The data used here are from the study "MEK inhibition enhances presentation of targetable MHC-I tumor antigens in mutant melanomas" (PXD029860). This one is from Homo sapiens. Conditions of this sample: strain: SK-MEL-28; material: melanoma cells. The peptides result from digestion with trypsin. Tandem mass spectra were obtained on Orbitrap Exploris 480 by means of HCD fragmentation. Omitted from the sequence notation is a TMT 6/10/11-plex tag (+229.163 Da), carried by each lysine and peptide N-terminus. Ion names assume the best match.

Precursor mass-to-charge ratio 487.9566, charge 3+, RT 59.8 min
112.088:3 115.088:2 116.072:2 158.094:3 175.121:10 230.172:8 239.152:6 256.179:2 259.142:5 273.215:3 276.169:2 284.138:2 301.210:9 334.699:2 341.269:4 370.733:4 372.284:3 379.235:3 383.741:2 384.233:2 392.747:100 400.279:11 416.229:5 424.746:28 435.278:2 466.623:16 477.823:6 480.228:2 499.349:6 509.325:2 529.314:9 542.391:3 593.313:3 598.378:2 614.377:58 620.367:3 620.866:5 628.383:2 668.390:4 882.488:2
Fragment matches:
  175.121 y1
  276.169 y2
  480.228 y4
  593.313 y5
  424.746 y7(2+)
  301.210 b1
  400.279 b2
  499.349 b3
  614.377 b4
  435.278 b6(2+)
  158.094 y1-NH3
  259.142 y2-NH3
  529.314 y5-CH4SO
  392.747 y7-CH4SO(2+)
  416.229 y7-NH3(2+)
  273.215 a1
  372.284 a2
  466.623 precursor-CH4SO(3+)
  256.179 VR internal
  112.088 R-NH3 immonium
  230.172 tag ion
Sequences that fit:
1) AVVDVRIGM[+15.9949]TR, probability 99%
Modifications: oxidation on M9 | Formula: C59[13C]4H113N18[15N]O18S | Monoisotopic mass: 1460.8336 Da | Explained intensity: 83% | Observed mass: 1460.848 Da | Peptide ends: one end was not made by the enzyme | Residues the ladder does not order: V5-R6, G8-M9